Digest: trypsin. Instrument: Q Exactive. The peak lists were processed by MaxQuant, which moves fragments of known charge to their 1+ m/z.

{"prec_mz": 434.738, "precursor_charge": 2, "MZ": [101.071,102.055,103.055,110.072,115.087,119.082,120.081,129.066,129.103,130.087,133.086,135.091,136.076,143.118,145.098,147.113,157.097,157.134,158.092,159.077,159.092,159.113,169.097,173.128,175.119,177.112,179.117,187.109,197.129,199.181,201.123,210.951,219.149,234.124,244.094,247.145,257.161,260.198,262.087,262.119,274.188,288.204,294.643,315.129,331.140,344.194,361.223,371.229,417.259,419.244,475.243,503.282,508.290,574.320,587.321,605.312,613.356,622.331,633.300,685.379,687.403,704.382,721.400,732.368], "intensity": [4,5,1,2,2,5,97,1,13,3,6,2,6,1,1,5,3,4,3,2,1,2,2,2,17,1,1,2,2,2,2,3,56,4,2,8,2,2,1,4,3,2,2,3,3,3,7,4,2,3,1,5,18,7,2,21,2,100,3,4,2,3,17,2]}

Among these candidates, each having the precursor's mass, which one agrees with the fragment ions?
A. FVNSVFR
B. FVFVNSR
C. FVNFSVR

The answer is FVNFSVR, option C. Matched b and y ions: 5 for A, 4 for B and 7 for C.

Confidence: 99%
Matched peaks: 120.081 = immonium F, 158.092 = y1-NH3, 159.113 = internal SV-CO, 169.097 = internal SV-H2O, 175.119 = y1, 187.109 = internal SV, 219.149 = a2, 234.124 = internal NF-CO, 247.145 = b2, 257.161 = y2-NH3, 262.119 = internal NF, 274.188 = y2, 344.194 = y3-NH3, 361.223 = y3, 508.290 = y4, 622.331 = y5, 721.400 = y6